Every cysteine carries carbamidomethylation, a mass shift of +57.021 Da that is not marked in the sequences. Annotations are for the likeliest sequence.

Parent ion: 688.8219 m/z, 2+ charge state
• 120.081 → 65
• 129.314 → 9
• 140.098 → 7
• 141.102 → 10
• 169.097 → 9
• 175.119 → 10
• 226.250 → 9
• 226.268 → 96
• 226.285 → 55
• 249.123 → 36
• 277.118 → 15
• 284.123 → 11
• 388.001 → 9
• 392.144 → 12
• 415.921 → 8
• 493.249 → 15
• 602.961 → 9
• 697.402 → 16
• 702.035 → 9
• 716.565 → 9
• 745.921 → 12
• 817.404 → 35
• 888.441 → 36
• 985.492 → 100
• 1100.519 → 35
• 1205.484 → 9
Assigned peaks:
120.08	immonium F
141.10	PA-CO internal
169.10	PA internal
175.12	y1
249.12	a2
277.12	b2
284.12	DPA internal
392.14	b3
493.25	y9++
817.40	y7
888.44	y8
985.49	y9
1100.52	y10
Top hit: FEDPAEGEEVVR
Posterior probability: 0.90
Monoisotopic mass: 1375.6256 Da | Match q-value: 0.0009 | Order taken from the database: F1-E2, E6-V11

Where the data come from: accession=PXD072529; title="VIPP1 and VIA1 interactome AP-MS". Species listed for the study: Synechocystis sp. PCC 6803 and Chlamydomonas reinhardtii. Conditions of this sample: extract: co-immunoprecipitation eluate, in-gel trypsin digest. The proteins had been digested by trypsin. Tandem mass spectra were obtained by HCD.